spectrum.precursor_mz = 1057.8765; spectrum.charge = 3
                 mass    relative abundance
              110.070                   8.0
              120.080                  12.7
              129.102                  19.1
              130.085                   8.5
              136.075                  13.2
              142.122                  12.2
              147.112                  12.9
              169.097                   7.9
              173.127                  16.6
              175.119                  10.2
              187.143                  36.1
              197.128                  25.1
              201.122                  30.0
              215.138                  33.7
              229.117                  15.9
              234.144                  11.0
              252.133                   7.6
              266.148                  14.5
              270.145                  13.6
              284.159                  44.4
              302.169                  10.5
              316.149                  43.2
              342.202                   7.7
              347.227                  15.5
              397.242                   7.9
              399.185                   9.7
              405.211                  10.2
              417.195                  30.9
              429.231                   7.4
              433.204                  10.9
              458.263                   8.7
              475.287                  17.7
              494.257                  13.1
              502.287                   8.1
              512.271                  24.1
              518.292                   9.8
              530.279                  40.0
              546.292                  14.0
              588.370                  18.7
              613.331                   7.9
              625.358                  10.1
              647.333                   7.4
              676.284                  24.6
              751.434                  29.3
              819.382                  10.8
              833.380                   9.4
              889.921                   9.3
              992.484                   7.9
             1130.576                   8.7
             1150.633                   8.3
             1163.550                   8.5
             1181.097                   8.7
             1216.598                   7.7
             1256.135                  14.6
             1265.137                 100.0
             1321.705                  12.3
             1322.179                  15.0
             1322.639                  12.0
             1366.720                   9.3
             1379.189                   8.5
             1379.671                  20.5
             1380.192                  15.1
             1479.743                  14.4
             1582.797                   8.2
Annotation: 147.112 -> y1 +K, 234.144 -> y2 +S, 347.227 -> y3 +L, 475.287 -> y4 +Q, 588.370 -> y5 +L, 751.434 -> y6 +Y, 1150.633 -> y10, 1366.720 -> y12 +SE, 1582.797 -> y14 +TD, 992.484 -> y18++, 1130.576 -> y20++ +YL, 1181.097 -> y21++ +T, 1216.598 -> y22++ +A, 1265.137 -> y23++ +P, 1379.189 -> y25++ +DI, 215.138 -> b2 +LT, 302.169 -> b3 +S, 530.279 -> b5 +LD, 129.102 -> y1-H2O, 130.085 -> y1-NH3, 458.263 -> y4-NH3, 1256.135 -> y23-H2O++, 197.128 -> b2-H2O, 284.159 -> b3-H2O, 397.242 -> b4-H2O, 512.271 -> b5-H2O, 625.358 -> b6-H2O, 187.143 -> a2, 502.287 -> a5, 169.097 -> internal PA, 173.127 -> internal SL-CO, 201.122 -> internal SL, 229.117 -> internal LD, 252.133 -> internal PAT-H2O, 270.145 -> internal PAT, 316.149 -> internal SLD, 342.202 -> internal LDI, 405.211 -> internal YLQ, 417.195 -> internal TSLD, 429.231 -> internal SLDI, 433.204 -> internal PATY, 518.292 -> internal IYLQ, 546.292 -> internal PATYL, 647.333 -> internal PATYLT, 136.075 -> immonium Y
Likeliest peptide: LTSLDIPATYLTGDKTDSEATNIYLQLSK - 99%
Calculated mass: 3170.6235 Da; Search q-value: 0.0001; Protein match: RecQ-like DNA helicase BLM (BLM, P54132); Position in protein: 727-755; Organism: Homo sapiens; Precursor neutral mass: 3170.608 Da; Stretches of unproven order: L1-T2, Y10-L11, T12-K15, T16-D17, S18-E19, A20-I23

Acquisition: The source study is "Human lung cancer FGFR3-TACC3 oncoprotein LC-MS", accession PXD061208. Organism: Homo sapiens. Experimental condition: strain: A549; material: cell lysate immunoprecipitate; genotype: FGFR3 overexpression; extract: anti-FLAG immunoprecipitation. Enzyme: trypsin. The peptide ions were fragmented by HCD; the mass spectrometer was Orbitrap Exploris 480.